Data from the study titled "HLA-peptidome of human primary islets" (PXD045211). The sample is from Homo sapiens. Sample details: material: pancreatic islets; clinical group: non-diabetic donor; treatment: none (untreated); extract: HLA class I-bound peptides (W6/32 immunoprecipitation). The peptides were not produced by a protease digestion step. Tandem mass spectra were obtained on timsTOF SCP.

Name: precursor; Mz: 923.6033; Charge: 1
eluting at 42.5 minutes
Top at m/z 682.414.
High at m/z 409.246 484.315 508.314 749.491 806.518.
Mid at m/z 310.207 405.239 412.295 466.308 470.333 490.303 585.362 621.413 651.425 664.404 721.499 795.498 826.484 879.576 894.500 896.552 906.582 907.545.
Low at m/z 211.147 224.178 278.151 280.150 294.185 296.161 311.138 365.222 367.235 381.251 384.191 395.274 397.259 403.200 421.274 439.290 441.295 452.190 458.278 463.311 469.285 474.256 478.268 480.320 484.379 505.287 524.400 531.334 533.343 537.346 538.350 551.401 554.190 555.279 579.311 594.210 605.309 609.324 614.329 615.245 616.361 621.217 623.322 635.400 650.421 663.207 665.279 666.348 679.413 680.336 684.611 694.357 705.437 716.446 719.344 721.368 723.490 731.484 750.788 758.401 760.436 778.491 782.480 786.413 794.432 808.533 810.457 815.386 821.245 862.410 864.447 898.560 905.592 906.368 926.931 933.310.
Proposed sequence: KIPTPIVGV - high, 99%
Mods: none
Formula: C44H78N10O11
Matched intensity: 56%
Cleavages seen: 8 of 8
Protein's organism: Homo sapiens
What each peak is:
484.315  y5
585.362  y6 +T
682.414  y7 +P
795.498  y8 +I
537.346  b5
650.421  b6 +I
749.491  b7 +V
806.518  b8 +G
664.404  y7-H2O
731.484  b7-H2O
721.499  a7
905.592  precursor-H2O
906.582  precursor-NH3
211.147  IP internal
278.151  PTP-H2O internal
296.161  PTP internal
367.235  PIVG internal
409.246  IPTP internal
508.314  PTPIV internal